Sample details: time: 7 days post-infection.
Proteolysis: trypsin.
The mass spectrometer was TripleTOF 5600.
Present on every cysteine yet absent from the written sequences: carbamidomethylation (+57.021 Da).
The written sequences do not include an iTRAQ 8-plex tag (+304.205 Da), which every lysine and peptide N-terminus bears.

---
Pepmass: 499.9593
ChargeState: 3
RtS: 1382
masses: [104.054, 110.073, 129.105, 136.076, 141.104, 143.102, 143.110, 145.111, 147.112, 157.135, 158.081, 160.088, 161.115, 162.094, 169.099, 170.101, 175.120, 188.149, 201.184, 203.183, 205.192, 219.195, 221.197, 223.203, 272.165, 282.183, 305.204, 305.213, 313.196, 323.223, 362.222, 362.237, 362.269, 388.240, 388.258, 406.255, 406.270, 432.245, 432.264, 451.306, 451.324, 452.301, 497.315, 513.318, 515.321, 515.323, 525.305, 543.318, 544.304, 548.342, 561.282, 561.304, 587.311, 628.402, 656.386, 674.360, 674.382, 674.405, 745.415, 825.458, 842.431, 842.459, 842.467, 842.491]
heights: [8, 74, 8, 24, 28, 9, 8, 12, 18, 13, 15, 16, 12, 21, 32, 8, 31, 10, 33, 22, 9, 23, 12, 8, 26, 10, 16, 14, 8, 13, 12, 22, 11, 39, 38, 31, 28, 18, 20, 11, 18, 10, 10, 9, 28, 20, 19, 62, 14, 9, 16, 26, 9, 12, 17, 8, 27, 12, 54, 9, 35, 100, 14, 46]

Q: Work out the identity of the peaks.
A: {"imm H": 110.07, "y1+": 175.12, "b2++": 272.17, "internal LPA": 282.18, "intact tag": 305.21, "b1+": 406.26, "y4+": 432.26, "a2+": 515.32, "b2-H2O+": 525.31, "b2+": 543.32, "y5+": 561.30, "a3+": 628.40, "y6-H2O+": 656.39, "y6+": 674.38, "y7+": 745.42, "y8-NH3+": 825.46, "y8+": 842.47}

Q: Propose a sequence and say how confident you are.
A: THLPAIESAVR (99%)

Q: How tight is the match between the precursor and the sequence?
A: The mass error is -3.8 ppm, as the calculated m/z is 499.9612.

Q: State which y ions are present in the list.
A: y1, y4, y5, y6, y7 and y8.

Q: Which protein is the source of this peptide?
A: IKBKB interacting protein (IKBIP, A0ABI7Z4U2), residues 344 to 354.